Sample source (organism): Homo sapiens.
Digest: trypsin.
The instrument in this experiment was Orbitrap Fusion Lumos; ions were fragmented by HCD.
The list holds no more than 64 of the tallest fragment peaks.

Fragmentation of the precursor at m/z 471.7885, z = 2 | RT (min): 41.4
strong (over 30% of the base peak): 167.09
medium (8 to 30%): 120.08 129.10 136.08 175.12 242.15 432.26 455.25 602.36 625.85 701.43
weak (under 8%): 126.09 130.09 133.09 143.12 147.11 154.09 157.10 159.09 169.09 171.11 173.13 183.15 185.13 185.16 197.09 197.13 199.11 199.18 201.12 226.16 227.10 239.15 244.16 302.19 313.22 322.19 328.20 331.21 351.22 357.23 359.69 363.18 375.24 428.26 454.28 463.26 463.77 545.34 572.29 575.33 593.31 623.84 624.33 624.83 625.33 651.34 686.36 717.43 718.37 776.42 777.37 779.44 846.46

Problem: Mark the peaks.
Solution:
- 175.12: y1+ +R
- 375.24: y3+ +LS
- 432.26: y4+ +G
- 545.34: y5+ +I
- 602.36: y6+ +G
- 701.43: y7+ +V
- 351.22: y7++
- 242.15: b3+ +AGL
- 357.23: y3-H2O+

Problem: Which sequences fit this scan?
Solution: {"AGLVGIGLSR": "secure"}

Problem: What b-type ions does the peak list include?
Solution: b3.

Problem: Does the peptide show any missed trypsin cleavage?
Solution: No missed sites.

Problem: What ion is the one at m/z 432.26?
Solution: That peak, m/z 432.26, is y4+: the last 4 residues (GLSR), charge 1+.

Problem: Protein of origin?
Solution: Squalene synthase (FDFT1, P37268), residues 176 to 185.